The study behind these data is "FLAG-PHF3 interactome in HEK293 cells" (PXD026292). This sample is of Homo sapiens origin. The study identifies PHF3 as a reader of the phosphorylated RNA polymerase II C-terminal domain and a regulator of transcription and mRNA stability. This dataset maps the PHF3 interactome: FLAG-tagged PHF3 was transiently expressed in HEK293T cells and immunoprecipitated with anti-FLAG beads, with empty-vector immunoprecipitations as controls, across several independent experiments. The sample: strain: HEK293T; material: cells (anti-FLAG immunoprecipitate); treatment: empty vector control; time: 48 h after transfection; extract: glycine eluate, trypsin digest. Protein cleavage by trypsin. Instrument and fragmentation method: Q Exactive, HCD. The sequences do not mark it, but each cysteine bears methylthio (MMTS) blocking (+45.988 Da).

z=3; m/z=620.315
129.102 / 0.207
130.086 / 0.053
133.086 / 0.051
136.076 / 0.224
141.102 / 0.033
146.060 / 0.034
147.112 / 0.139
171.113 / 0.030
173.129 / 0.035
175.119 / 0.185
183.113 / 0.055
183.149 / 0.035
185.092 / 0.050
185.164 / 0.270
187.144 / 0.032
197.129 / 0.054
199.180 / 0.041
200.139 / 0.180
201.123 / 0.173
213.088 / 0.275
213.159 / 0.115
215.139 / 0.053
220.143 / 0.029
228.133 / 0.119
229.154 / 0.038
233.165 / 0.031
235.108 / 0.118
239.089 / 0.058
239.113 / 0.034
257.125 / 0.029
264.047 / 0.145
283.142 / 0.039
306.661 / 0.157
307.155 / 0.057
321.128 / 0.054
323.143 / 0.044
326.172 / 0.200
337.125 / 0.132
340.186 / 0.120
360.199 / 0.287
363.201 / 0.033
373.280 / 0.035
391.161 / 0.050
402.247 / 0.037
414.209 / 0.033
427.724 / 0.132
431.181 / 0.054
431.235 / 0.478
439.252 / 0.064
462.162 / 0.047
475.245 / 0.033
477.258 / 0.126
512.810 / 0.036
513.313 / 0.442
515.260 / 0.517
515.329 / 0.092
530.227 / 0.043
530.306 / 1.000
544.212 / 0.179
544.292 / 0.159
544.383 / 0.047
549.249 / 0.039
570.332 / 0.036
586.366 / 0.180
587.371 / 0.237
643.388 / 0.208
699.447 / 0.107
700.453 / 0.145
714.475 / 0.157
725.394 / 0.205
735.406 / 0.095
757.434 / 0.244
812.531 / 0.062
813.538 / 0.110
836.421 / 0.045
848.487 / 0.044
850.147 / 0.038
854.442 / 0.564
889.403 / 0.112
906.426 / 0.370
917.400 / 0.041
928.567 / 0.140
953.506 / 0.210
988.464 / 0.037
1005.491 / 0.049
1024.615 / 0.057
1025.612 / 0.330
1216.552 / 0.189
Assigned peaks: 175.119 y1 +R, 360.199 y3 +GQ, 431.235 y4 +A, 530.306 y5 +V, 643.388 y6 +I, 757.434 y7 +N, 906.426 y8 +C, 1005.491 y9 +V, 239.113 b2 +HT, 515.260 b4 +YL, 306.661 b5++ +P, 725.394 b6 +L, 363.201 b6++, 854.442 b7 +E, 427.724 b7++, 953.506 b8 +V, 477.258 b8++, 1216.552 b10 +CN, 414.209 y4-NH3, 889.403 y8-NH3, 988.464 y9-NH3, 836.421 b7-H2O, 171.113 internal VA, 200.139 internal NI-CO, 228.133 internal NI, 257.125 internal AGQ, 264.047 internal CN, 340.186 internal PLE, 439.252 internal PLEV, 136.076 Imm-Y
Best candidate: HTYLPLEVCNIVAGQR, very strong, 99%
Formula: C81H131N23O23S2 | Monoisotopic mass: 1857.9230 Da | Matched intensity: 52% | Bond coverage: 12 of 15 | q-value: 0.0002 | Observed mass: 1857.923 Da
Apparently also in the isolation window: LVPDLLAIVQR (2+), giving 213.159 b2, 402.247 y3, 515.329 y4, 586.366 y5, 699.447 y6, 812.531 y7, 1024.615 y9